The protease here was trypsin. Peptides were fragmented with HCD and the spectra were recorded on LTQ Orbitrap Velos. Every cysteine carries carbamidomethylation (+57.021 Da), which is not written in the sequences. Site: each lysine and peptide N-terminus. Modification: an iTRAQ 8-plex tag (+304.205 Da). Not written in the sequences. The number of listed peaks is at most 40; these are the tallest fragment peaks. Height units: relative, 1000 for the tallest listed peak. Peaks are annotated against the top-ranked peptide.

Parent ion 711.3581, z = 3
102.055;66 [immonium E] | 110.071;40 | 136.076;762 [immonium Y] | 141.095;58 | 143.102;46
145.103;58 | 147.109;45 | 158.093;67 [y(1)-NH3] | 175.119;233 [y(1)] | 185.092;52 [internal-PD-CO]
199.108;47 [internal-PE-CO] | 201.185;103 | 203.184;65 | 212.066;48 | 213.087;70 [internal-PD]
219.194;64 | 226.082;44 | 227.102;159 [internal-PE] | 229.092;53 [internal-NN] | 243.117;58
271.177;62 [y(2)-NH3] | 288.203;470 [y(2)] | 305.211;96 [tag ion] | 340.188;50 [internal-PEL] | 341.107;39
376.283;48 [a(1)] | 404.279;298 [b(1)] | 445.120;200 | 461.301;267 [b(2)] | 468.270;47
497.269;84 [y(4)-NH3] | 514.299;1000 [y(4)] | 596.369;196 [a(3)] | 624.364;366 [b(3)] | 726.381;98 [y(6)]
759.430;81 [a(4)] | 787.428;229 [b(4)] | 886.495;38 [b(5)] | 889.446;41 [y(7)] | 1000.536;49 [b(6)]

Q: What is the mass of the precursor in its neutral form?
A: Subtract 1.00728 from the m/z and multiply the result by 3: 2131.052 Da.

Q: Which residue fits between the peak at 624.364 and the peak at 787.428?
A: The step is 163.064; tyrosine (Y) has residue mass 163.063 and matches it.

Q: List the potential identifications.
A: VGYYVNNEYPDPELR (high, 99%)

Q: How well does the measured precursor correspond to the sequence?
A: The theoretical value, m/z 711.3582, yields a relative error of -0.2 ppm.

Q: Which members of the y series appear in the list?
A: y1, y2, y4, y6 and y7.